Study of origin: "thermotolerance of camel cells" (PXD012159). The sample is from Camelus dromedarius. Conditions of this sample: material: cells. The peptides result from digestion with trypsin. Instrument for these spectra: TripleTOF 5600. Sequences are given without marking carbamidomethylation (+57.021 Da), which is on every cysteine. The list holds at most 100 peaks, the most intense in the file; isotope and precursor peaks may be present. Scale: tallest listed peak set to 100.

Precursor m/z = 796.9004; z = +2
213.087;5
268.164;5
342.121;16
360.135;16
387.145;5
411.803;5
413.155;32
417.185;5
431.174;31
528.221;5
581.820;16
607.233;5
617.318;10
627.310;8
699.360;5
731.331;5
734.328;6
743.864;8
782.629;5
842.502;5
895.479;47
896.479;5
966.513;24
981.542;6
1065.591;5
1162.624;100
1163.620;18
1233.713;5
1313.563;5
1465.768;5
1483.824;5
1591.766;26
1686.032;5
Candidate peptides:
- [+42.0106]-SETAPVAPVSPAPAEK (strong)
Monoisotopic mass: 1591.8094 Da
Error: -14.5 ppm
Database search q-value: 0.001
Protein match: Histone H1.3 (Cadr_000022274, A0A5N4CRX7)
Position in protein: 2-17
Protein's organism: Camelus dromedarius
Precursor neutral mass: 1591.786 Da
Annotation:
m/z 1162.624: y12
m/z 895.479: y9
m/z 413.155: b4-H2O
m/z 431.174: b4
m/z 966.513: y10
m/z 1163.620: y12 M+1
m/z 342.121: b3-H2O
m/z 360.135: b3
m/z 581.820: y12^2+
m/z 268.164: internal-APV
m/z 528.221: b5
m/z 699.360: y7
m/z 896.479: y9 M+1
m/z 1065.591: y11